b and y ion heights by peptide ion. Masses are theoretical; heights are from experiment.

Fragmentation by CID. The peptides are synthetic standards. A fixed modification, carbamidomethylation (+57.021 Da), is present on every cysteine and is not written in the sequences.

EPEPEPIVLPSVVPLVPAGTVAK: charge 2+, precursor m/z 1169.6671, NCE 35
{356.145, 3}[b3] {546.325, 1}[y6] {643.377, 22}[y7] {742.446, 3}[y8] {830.524, 1}[y17(2+)] {855.530, 3}[y9] {879.050, 6}[y18(2+)] {891.446, 8}[b8] {952.583, 43}[y10] {992.098, 6}[y20(2+)]
{1004.530, 14}[b9] {1051.651, 25}[y11] {1056.619, 1}[y21(2+)] {1101.583, 2}[b10] {1150.719, 2}[y12] {1188.615, 1}[b11] {1237.751, 4}[y13] {1287.683, 3}[b12] {1334.804, 100}[y14] {1386.751, 7}[b13]
{1447.888, 48}[y15] {1546.957, 17}[y16] {1596.888, 2}[b15] {1660.041, 1}[y17] {1695.957, 10}[b16] {1757.094, 14}[y18]

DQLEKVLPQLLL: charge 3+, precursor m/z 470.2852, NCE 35
{132.102, 1}[y1] {244.093, 1}[b2] {245.186, 2}[y2] {357.177, 75}[b3] {357.195, 75}[b6(2+)] {358.270, 3}[y3] {413.737, 26}[b7(2+)] {462.263, 11}[b8(2+)] {462.318, 11}[y8(2+)] {486.219, 100}[b4]
{486.329, 100}[y4] {526.839, 8}[y9(2+)] {583.381, 3}[y5] {614.314, 1}[b5] {639.377, 8}[b11(2+)] {647.411, 22}[y11(2+)] {696.465, 4}[y6] {713.383, 9}[b6] {795.534, 4}[y7] {826.467, 1}[b7]
{923.520, 1}[b8] {923.629, 1}[y8] {1052.671, 2}[y9] {1164.662, 1}[b10]

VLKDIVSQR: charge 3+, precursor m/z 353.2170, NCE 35
{152.092, 1}[y2(2+)] {171.131, 1}[b3(2+)] {175.119, 2}[y1] {195.608, 9}[y3(2+)] {213.160, 8}[b2] {245.143, 7}[y4(2+)] {285.186, 2}[b5(2+)] {301.685, 1}[y5(2+)] {303.178, 5}[y2] {334.721, 47}[b6(2+)]
{341.255, 2}[b3] {359.198, 1}[y6(2+)] {378.237, 1}[b7(2+)] {390.210, 100}[y3] {423.246, 43}[y7(2+)] {442.266, 1}[b8(2+)] {456.282, 4}[b4] {479.788, 20}[y8(2+)] {489.278, 4}[y4] {569.366, 22}[b5]
{602.362, 1}[y5] {668.434, 3}[b6] {717.389, 1}[y6]

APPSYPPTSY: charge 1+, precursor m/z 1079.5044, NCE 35
{353.182, 1}[b4] {370.161, 1}[y3] {467.214, 4}[y4] {516.245, 3}[b5] {564.266, 100}[y5] {613.298, 1}[b6] {710.351, 1}[b7] {727.330, 7}[y6] {811.398, 3}[b8] {814.362, 1}[y7]
{898.430, 9}[b9] {911.415, 12}[y8] {1008.467, 7}[y9]

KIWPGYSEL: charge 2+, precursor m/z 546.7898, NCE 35
{242.186, 3}[b2] {261.145, 1}[y2] {263.163, 1}[b4(2+)] {348.177, 7}[y3] {373.205, 1}[b6(2+)] {428.266, 79}[b3] {481.243, 5}[b8(2+)] {511.240, 1}[y4] {525.318, 2}[b4] {568.261, 2}[y5]
{582.340, 1}[b5] {665.314, 100}[y6] {745.403, 16}[b6] {832.435, 4}[b7] {851.393, 7}[y7] {961.478, 11}[b8] {964.477, 1}[y8]

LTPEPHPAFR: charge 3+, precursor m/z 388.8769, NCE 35
{175.119, 1}[y1] {197.116, 1}[y3(2+)] {215.139, 13}[b2] {245.642, 1}[y4(2+)] {312.192, 1}[b3] {314.172, 1}[y5(2+)] {322.187, 1}[y2] {338.177, 1}[b6(2+)] {362.698, 8}[y6(2+)] {393.224, 1}[y3]
{422.222, 1}[b8(2+)] {427.219, 1}[y7(2+)] {441.234, 1}[b4] {475.746, 100}[y8(2+)] {490.277, 1}[y4] {526.270, 1}[y9(2+)] {627.336, 1}[y5] {675.346, 1}[b6] {724.389, 1}[y6] {853.432, 1}[y7]

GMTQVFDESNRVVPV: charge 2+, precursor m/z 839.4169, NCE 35
{290.117, 1}[b3] {314.207, 3}[y3] {413.276, 1}[y4] {450.251, 1}[y8(2+)] {517.244, 1}[b5] {569.377, 1}[y5] {581.299, 2}[y10(2+)] {633.283, 5}[b11(2+)] {664.312, 1}[b6] {682.817, 26}[b12(2+)]
{694.862, 4}[y12(2+)] {732.351, 82}[b13(2+)] {745.386, 1}[y13(2+)] {770.452, 2}[y7] {779.339, 1}[b7] {780.877, 12}[b14(2+)] {899.495, 1}[y8] {908.382, 1}[b8] {995.414, 1}[b9] {1014.521, 1}[y9]
{1109.457, 1}[b10] {1161.590, 2}[y10] {1265.558, 2}[b11] {1364.626, 9}[b12] {1463.695, 100}[b13]

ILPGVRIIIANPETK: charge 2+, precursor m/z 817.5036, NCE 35
{248.160, 9}[y2] {324.228, 1}[b3] {375.255, 1}[b7(2+)] {377.203, 1}[y3] {381.250, 1}[b4] {443.256, 1}[y8(2+)] {474.256, 26}[y4] {480.318, 1}[b5] {488.339, 2}[b9(2+)] {580.879, 5}[b11(2+)]
{588.299, 7}[y5] {627.382, 1}[y11(2+)] {629.406, 4}[b12(2+)] {636.419, 6}[b6] {659.336, 12}[y6] {693.927, 2}[b13(2+)] {704.420, 100}[y13(2+)] {744.451, 5}[b14(2+)] {749.503, 8}[b7] {760.962, 11}[y14(2+)]
{772.420, 10}[y7] {862.587, 10}[b8] {885.504, 5}[y8] {975.671, 17}[b9] {998.588, 4}[y9] {1046.708, 17}[b10] {1154.689, 3}[y10] {1160.751, 62}[b11] {1253.758, 1}[y11] {1257.804, 1}[b12]
{1310.779, 1}[y12] {1386.847, 27}[b13] {1407.832, 11}[y13] {1487.894, 5}[b14]

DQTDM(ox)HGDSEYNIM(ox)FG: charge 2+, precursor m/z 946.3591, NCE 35
{345.140, 1}[b3] {370.143, 19}[y3] {460.167, 1}[b4] {483.227, 6}[y4] {502.175, 1}[b9(2+)] {597.270, 7}[y5] {607.203, 1}[b5] {643.261, 1}[y11(2+)] {648.228, 1}[b11(2+)] {705.249, 4}[b12(2+)]
{716.779, 1}[y12(2+)] {744.262, 5}[b6] {760.333, 12}[y6] {761.791, 12}[b13(2+)] {774.292, 3}[y13(2+)] {824.816, 8}[y14(2+)] {835.309, 100}[b14(2+)] {888.846, 1}[y15(2+)] {889.376, 4}[y7] {908.843, 70}[b15(2+)]
{916.310, 8}[b8] {976.408, 3}[y8] {1003.342, 4}[b9] {1091.435, 1}[y9] {1132.385, 18}[b10] {1148.456, 1}[y10] {1285.515, 1}[y11] {1295.448, 22}[b11] {1409.491, 16}[b12] {1432.551, 2}[y12]
{1522.575, 50}[b13] {1547.578, 1}[y13] {1648.625, 1}[y14] {1669.610, 2}[b14]